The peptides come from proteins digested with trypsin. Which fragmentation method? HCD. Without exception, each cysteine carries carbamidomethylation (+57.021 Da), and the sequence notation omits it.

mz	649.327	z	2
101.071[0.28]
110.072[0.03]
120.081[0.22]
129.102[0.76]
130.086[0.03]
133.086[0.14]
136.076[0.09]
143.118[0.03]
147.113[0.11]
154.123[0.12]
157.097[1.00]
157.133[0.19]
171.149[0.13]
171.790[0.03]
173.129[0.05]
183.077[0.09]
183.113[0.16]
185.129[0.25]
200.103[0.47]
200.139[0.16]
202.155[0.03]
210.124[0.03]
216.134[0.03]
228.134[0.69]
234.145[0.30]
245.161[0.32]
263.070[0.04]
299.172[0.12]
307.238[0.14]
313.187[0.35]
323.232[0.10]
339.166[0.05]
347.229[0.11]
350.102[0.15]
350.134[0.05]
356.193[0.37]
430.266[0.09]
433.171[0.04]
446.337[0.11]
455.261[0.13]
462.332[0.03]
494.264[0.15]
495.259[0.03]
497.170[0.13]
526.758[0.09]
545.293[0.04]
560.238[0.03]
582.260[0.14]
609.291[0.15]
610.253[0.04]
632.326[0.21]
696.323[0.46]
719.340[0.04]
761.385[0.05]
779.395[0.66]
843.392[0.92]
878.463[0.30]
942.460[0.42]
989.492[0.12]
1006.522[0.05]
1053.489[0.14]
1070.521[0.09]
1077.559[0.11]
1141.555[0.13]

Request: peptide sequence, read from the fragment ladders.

Since the precursor at m/z 649.327 has charge 2+, its neutral mass is 1296.639 Da.

Here is the y series, read from the C-terminus and starting from water plus a proton (19.018):
y1 147.113: +128.095 = K
y2 234.145: +87.032 = S
y3 347.229: +113.084 = L/I
y4 494.264: +147.035 = M(+15.99)
y5 609.291: +115.027 = D
y6 696.323: +87.032 = S
y7 843.392: +147.069 = F
y8 942.460: +99.068 = V
y9 1070.521: +128.061 = Q
y10 1141.555: +71.034 = A
Gap from the last y ion to MH+: 156.09 = a gap (could be R, or G + V, in either order)

Start at 1.007 (a proton) and follow the b series from the N-terminus:
b 157.097: +156.090 = a gap (could be R, or G + V, in either order)
b 228.134: +71.037 = A
b 356.193: +128.059 = Q
b 455.261: +99.068 = V

That gives <156.090>AQVFSDM[+15.9949]LSK; these steps do not settle the rest. I and L are not distinguished.

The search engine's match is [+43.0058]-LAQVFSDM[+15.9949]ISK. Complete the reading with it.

156.090: [+43.0058]-L, 156.090 by calculation
Calculated mass 1296.638 Da; observed 1296.639 Da.

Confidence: probable, 90%
Ions assigned:
147.113	y1
234.145	y2
347.229	y3
494.264	y4
609.291	y5
696.323	y6
843.392	y7
942.460	y8
1070.521	y9
1141.555	y10
157.097	b1
228.134	b2
356.193	b3
455.261	b4
130.086	y1-NH3
216.134	y2-H2O
430.266	y4-CH4SO
545.293	y5-CH4SO
632.326	y6-CH4SO
779.395	y7-CH4SO
878.463	y8-CH4SO
1006.522	y9-CH4SO
1053.489	y9-NH3
526.758	y9-H2O++
1077.559	y10-CH4SO
210.124	b2-H2O
339.166	b3-NH3
129.102	a1
200.139	a2
200.103	int AQ
263.070	int DM[+15.9949]
299.172	int AQV
350.102	int SDM[+15.9949]
350.134	int FSD
497.170	int FSDM[+15.9949]
101.071	imm(Q)
120.081	imm(F)